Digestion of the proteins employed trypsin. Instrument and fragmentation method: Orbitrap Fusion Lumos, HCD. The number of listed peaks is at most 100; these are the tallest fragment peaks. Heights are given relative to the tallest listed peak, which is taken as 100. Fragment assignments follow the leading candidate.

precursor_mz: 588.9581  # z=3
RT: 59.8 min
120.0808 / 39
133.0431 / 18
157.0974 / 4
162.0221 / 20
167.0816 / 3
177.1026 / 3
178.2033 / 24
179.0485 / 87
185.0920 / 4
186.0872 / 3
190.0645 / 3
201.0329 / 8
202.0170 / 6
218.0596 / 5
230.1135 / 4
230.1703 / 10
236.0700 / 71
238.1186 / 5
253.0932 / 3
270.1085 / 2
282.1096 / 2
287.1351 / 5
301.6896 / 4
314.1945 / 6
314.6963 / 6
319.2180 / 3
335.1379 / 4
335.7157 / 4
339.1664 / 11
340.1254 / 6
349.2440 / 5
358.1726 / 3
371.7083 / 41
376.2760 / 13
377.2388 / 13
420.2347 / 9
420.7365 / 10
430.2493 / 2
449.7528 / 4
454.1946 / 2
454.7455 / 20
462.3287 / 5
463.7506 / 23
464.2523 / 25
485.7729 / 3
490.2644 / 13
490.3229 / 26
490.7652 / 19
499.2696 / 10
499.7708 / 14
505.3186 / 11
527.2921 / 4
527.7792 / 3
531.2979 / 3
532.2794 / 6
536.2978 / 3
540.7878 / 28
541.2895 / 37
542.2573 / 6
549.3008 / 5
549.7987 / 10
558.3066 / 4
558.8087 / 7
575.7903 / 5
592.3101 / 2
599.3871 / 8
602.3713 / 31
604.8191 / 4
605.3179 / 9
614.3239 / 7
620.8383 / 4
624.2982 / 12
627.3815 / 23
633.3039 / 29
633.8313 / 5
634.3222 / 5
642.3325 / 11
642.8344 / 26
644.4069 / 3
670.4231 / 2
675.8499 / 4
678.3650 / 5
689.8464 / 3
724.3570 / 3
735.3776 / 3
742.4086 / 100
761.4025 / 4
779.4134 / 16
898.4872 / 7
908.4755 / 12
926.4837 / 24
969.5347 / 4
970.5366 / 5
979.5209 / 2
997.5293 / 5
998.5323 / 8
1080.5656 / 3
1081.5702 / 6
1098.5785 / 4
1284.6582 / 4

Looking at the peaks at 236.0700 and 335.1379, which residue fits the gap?
The gap amounts to 99.0679; the matching residue is valine (V) at residue mass 99.0684.

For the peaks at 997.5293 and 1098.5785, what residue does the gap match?
That is a gap of 101.0492, so it matches threonine (T) (residue mass 101.0477).

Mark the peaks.
m/z 120.0808: Imm-F
m/z 133.0431: Imm-C(cam)
m/z 157.0974: int(VG)
m/z 167.0816: int(PS-H2O)
m/z 179.0485: y1
m/z 185.0920: int(PS)
m/z 186.0872: int(QG)
m/z 218.0596: y2-H2O
m/z 230.1135: int(TQ)
m/z 230.1703: intact tag
m/z 236.0700: y2
m/z 253.0932: int(HD)
m/z 287.1351: int(TQG)
m/z 314.1945: b3++
m/z 335.1379: y3
m/z 349.2440: a1
m/z 358.1726: int(ATQG)
m/z 371.7083: b4++
m/z 377.2388: b1
m/z 420.2347: b5++
m/z 454.7455: b6-H2O++
m/z 462.3287: a2
m/z 463.7506: b6++
m/z 464.2523: b6++ iso1
m/z 490.2644: b7-H2O++
m/z 490.3229: b2
m/z 499.2696: b7++
m/z 540.7878: b8-H2O++
m/z 541.2895: b8-H2O++ iso1
m/z 542.2573: int(PSATQG)
m/z 599.3871: a3
m/z 604.8191: b9-H2O++
m/z 627.3815: b3
m/z 642.3325: b10++
m/z 742.4086: b4
m/z 908.4755: b6-H2O
m/z 969.5347: a7
m/z 970.5366: a7 iso1
m/z 979.5209: b7-H2O
m/z 997.5293: b7
m/z 1080.5656: b8-H2O
m/z 1098.5785: b8

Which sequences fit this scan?
(+229.16)-FLHDPSATQGFVGC(+57.02) (confident)

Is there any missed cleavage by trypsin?
No, none.

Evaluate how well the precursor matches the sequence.
Calc. m/z 588.9574, error +1.2 ppm.

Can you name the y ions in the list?
y1, y2 and y3.